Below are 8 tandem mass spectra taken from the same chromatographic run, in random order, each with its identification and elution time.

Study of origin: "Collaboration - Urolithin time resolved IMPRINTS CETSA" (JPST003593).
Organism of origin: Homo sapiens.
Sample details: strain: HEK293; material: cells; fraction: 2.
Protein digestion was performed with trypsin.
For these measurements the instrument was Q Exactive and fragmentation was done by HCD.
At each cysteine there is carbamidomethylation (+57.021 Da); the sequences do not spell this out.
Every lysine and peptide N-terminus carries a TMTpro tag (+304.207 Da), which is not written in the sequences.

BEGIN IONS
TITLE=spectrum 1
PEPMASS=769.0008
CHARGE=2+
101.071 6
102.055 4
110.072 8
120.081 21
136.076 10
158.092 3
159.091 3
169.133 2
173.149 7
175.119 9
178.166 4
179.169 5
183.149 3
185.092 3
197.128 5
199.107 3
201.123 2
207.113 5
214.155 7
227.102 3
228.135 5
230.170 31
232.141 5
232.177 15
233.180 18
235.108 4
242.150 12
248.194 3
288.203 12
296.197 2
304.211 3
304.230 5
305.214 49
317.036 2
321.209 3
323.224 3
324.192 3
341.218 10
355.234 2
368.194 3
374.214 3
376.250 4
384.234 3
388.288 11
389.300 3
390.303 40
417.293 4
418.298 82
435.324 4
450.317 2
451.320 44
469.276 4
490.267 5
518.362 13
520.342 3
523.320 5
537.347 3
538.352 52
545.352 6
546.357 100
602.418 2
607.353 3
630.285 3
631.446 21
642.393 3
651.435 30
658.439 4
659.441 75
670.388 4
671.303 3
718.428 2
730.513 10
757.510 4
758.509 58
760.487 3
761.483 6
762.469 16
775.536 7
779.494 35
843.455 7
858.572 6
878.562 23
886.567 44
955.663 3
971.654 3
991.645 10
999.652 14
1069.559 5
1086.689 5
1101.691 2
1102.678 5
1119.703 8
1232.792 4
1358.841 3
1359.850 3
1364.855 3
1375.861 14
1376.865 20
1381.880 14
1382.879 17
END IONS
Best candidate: LQLVQLSK - 0.99
Fragment ions: imm. Q 101.07 | internal LS 201.12 | internal QL-28 214.16 | internal VQ 228.14 | internal QL 242.15 | whole tag 305.21 | internal QLV 341.22 | a1 390.30 | b1 418.30 | y1 451.32 | internal QLVQ 469.28 | a2 518.36 | y2-18 520.34 | y2 538.35 | b2 546.36 | a3 631.45 | y3 651.44 | b3 659.44 | a4 730.51 | b4 758.51 | parent-17^2+ 760.49 | y4-18 761.48 | y4-17 762.47 | y4 779.49 | a5 858.57 | y5 878.56 | b5 886.57 | a6 971.65 | y6 991.65 | b6 999.65 | b7 1086.69 | y7-18 1101.69 | y7-17 1102.68 | y7 1119.70
Eluted at 56.1 min

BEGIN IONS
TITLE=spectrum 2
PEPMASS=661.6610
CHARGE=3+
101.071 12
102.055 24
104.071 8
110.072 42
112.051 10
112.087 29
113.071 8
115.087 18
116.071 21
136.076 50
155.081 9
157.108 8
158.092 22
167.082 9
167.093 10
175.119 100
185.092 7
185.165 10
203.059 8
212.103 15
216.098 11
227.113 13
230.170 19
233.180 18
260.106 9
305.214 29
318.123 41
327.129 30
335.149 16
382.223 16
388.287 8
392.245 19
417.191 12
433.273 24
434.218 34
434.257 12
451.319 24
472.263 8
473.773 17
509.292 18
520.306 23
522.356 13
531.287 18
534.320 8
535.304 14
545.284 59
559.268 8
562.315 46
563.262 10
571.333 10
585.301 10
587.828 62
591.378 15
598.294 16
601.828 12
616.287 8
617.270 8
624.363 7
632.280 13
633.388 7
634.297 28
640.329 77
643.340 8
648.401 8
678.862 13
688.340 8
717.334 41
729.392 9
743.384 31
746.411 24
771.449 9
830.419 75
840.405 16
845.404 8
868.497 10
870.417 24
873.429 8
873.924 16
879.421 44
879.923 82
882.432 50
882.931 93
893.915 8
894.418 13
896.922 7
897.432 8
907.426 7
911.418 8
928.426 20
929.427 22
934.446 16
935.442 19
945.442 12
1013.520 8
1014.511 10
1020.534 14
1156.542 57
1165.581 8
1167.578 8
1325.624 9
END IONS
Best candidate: SQSRPNDIM[Oxidation]AEVCR - 0.99
Fragment ions: imm. Q 101.07 | imm. E 102.06 | imm. R-17 112.09 | y1-18 157.11 | y1-17 158.09 | y1 175.12 | whole tag 305.21 | y2-17 318.12 | internal PND 327.13 | y2 335.15 | b4^2+ 382.22 | b1 392.25 | y3-17 417.19 | y3 434.22 | b2 520.31 | b7^2+ 545.28 | y4 563.26 | b8^2+ 601.83 | y5-18 616.29 | y5-17 617.27 | y5 634.30 | parent-64^3+ 640.33 | y6-64 717.33 | b4-17 746.41 | y7-64 830.42 | y7 894.42 | y8-64 945.44 | y10-64 1156.54
Eluted at 29.8 min

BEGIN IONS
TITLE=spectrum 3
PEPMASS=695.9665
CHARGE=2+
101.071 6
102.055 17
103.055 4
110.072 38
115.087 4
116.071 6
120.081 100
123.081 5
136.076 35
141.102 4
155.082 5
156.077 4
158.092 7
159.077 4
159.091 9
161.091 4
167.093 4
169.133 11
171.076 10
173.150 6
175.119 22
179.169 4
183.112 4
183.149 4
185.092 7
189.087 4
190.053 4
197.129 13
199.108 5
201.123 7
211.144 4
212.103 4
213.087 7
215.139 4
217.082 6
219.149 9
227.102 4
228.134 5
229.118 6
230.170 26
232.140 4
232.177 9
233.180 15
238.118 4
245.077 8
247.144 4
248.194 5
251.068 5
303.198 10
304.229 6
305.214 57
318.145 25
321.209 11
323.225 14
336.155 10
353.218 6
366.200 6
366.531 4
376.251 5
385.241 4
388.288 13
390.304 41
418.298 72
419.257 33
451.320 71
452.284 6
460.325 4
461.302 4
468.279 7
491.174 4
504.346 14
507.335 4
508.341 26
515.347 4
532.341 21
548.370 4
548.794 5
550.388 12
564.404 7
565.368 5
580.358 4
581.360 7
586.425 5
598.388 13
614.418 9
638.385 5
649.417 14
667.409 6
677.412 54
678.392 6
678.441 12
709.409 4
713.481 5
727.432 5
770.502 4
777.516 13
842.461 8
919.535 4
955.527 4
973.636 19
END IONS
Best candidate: LPVVGIGK - 0.98
Fragment ions: internal GIG 228.13 | whole tag 305.21 | internal PVVG 353.22 | a1 390.30 | b1 418.30 | y1 451.32 | y2 508.34 | b2 515.35 | a3 586.43 | b3 614.42 | y4 678.44 | b4 713.48 | b5 770.50 | y5 777.52 | y7 973.64
Eluted at 55.8 min

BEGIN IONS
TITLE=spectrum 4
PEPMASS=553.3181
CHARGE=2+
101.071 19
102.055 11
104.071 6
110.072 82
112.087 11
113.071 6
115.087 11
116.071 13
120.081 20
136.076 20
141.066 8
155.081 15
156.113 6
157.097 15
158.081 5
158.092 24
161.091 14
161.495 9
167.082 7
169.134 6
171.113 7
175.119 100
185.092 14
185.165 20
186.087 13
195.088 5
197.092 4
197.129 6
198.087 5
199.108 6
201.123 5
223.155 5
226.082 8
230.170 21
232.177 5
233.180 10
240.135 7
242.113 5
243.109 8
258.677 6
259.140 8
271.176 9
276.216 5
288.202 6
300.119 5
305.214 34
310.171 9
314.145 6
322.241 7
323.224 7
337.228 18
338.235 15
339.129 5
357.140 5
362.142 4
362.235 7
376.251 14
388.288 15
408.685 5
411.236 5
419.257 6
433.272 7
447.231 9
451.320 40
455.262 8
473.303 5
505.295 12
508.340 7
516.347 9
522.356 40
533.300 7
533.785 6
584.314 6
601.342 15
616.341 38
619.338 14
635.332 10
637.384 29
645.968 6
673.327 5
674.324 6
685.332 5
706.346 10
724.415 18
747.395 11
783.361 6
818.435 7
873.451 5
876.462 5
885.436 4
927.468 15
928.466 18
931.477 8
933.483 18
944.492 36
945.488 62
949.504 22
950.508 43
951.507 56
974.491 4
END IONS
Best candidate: AENQALR - 0.95
Fragment ions: imm. Q 101.07 | imm. E 102.06 | imm. R-17 112.09 | y1-17 158.09 | y1 175.12 | y2-17 271.18 | y2 288.20 | whole tag 305.21 | b1 376.25 | b2 505.30 | y5-17 584.31 | y5 601.34 | b3 619.34 | b4 747.40 | b5 818.44
Eluted at 25.9 min

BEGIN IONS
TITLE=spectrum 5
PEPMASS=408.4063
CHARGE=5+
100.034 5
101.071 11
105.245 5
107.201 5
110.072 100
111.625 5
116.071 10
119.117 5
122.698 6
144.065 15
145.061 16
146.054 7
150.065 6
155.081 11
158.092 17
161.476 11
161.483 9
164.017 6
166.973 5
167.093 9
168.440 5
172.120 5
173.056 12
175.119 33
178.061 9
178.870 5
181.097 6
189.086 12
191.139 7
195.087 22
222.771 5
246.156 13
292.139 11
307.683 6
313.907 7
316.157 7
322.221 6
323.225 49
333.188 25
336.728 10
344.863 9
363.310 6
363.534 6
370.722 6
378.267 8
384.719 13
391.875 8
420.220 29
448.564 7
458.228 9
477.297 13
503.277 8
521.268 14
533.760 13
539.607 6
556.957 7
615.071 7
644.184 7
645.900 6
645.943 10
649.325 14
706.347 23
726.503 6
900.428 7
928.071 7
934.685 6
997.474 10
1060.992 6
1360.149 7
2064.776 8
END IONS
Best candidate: GDTPGHATPGHGGATSSAR - 0.99
Fragment ions: imm. H 110.07 | y1-17 158.09 | y1 175.12 | y2 246.16 | internal PGH 292.14 | y3 333.19 | y4 420.22 | y5 521.27 | y7 649.33 | y8 706.35 | y10 900.43 | y11 997.47
Eluted at 15.5 min

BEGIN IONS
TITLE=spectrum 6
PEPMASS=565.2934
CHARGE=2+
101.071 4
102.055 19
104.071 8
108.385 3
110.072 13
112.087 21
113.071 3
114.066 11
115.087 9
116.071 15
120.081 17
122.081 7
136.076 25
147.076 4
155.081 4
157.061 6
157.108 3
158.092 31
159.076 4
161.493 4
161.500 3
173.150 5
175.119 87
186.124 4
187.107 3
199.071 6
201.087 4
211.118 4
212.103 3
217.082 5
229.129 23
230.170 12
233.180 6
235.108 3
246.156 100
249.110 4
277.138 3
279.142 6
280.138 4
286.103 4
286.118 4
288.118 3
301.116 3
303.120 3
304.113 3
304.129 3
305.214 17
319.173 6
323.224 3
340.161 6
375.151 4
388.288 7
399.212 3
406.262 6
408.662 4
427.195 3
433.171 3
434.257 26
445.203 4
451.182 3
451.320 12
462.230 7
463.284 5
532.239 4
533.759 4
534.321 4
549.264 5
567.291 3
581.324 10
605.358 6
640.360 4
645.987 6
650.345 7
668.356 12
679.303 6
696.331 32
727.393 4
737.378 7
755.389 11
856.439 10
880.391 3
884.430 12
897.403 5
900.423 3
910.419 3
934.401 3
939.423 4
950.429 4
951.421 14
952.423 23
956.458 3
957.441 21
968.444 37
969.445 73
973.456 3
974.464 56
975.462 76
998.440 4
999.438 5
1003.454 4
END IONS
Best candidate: EFSSEAR - 0.99
Fragment ions: imm. E 102.06 | imm. R-17 112.09 | imm. F 120.08 | y1-18 157.11 | y1-17 158.09 | y1 175.12 | y2-17 229.13 | y2 246.16 | internal SSE-18 286.10 | internal SEA 288.12 | internal SSE 304.11 | whole tag 305.21 | internal SSEA 375.15 | a1 406.26 | b1 434.26 | y4-17 445.20 | internal FSSE 451.18 | y4 462.23 | y5-17 532.24 | y5 549.26 | b2 581.32 | a3 640.36 | b3-18 650.35 | b3 668.36 | y6-17 679.30 | y6 696.33 | a4 727.39 | b4-18 737.38 | b4 755.39 | a5 856.44 | b5 884.43
Eluted at 29.4 min

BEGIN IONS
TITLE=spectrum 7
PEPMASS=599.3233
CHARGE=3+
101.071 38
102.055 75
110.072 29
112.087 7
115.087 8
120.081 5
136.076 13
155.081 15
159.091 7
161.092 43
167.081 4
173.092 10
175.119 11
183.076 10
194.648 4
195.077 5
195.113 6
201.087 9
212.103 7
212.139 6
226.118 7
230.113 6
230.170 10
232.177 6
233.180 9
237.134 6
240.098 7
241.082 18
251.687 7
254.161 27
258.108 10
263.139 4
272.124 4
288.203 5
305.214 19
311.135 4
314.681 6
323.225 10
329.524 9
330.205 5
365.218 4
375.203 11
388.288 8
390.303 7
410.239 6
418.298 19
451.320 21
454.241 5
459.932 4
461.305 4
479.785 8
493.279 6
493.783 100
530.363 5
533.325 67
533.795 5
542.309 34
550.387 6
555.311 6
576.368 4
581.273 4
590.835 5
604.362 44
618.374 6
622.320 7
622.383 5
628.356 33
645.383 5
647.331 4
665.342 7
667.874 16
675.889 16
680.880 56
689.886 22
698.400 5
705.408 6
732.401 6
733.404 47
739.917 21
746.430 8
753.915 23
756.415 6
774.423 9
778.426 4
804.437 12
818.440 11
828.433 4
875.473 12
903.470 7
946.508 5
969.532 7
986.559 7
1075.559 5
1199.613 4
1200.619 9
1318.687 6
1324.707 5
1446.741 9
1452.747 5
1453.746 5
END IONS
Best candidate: LDAEPRPPPTQEAA - 0.99
Fragment ions: imm. Q 101.07 | imm. E 102.06 | imm. R-17 112.09 | y2 161.09 | y3-18 272.12 | whole tag 305.21 | a1 390.30 | b1 418.30 | internal AEPR 454.24 | b6^2+ 493.78 | b2 533.33 | b7-17^2+ 533.80 | b7^2+ 542.31 | a3 576.37 | b8^2+ 590.84 | b3 604.36 | b10-18^2+ 680.88 | b10^2+ 689.89 | a4 705.41 | b4 733.40 | b11^2+ 753.92 | b12^2+ 818.44 | b6-17 969.53 | b6 986.56
Eluted at 40.1 min

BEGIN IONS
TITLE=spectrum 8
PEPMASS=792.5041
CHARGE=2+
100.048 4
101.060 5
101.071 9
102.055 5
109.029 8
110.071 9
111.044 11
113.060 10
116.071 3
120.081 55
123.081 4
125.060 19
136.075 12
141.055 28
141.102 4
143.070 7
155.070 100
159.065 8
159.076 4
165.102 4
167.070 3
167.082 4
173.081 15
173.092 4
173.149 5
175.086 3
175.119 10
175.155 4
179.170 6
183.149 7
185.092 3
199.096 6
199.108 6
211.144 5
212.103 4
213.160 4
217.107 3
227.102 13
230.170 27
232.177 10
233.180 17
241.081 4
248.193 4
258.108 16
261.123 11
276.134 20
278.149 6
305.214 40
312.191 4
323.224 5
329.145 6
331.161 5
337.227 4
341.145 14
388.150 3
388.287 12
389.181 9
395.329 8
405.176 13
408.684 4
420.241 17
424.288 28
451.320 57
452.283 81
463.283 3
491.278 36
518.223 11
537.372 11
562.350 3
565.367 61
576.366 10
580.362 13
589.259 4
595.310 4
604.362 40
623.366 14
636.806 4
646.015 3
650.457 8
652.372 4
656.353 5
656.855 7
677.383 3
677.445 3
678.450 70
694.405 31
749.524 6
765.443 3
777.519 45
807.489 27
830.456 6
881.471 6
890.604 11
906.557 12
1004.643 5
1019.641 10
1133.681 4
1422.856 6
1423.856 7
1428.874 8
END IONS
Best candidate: FILVLNEK - 0.99
Fragment ions: imm. E 102.06 | imm. F 120.08 | whole tag 305.21 | a1 424.29 | y1 451.32 | b1 452.28 | a2 537.37 | y2-18 562.35 | b2 565.37 | y2 580.36 | a3 650.46 | y3-17 677.38 | b3 678.45 | y3 694.41 | a4 749.52 | b4 777.52 | y4 807.49 | b5 890.60 | y5 906.56 | b6 1004.64 | y6 1019.64 | b7 1133.68
Eluted at 63.5 min